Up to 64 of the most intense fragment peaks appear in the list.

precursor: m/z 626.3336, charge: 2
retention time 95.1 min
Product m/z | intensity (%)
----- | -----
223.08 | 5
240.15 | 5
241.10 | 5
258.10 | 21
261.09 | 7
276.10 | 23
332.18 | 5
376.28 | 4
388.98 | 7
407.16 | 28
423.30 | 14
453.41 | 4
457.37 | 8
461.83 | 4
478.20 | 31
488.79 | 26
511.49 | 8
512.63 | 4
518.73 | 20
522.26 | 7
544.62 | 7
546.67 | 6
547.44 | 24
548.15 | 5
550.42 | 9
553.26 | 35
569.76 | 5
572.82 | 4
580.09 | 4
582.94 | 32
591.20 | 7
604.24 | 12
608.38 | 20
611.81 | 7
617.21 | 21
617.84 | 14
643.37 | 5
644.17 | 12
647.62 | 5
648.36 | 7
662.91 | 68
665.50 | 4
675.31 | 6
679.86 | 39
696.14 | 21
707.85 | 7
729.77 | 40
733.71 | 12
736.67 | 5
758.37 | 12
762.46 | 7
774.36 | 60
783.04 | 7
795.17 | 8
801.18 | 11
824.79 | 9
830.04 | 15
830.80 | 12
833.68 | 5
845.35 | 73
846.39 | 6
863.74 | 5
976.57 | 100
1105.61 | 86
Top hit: (+229.16)-LNFGLAMEQ
Conf.: 0.99
Molecular formula: C53[13C]4H91N12[15N]O16S
Mass error: -0.4 ppm
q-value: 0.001
Protein: Triokinase/FMN cyclase (Tkfc, Q8VC30)
Protein's organism: Mus musculus
Peak annotations: 276.10 [y2], 407.16 [y3], 478.20 [y4], 591.20 [y5], 648.36 [y6], 457.37 [b2], 604.24 [b3], 774.36 [b5], 976.57 [b7], 1105.61 [b8], 258.10 [y2-H2O], 643.37 [b4-H2O], 617.21 [precursor-H2O²⁺]

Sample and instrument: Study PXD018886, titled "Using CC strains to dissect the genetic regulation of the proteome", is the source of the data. Sample species: Mus musculus. Sample details: material: liver; strain: Collaborative Cross inbred strains (mixed); mixed: 10 Collaborative Cross mice of both sexes plus pooled reference channel. Proteins were cut into peptides with trypsin. Instrument: Orbitrap Fusion Lumos (fragmentation by CID). MS2 resolution: low (0.5 m/z tolerance).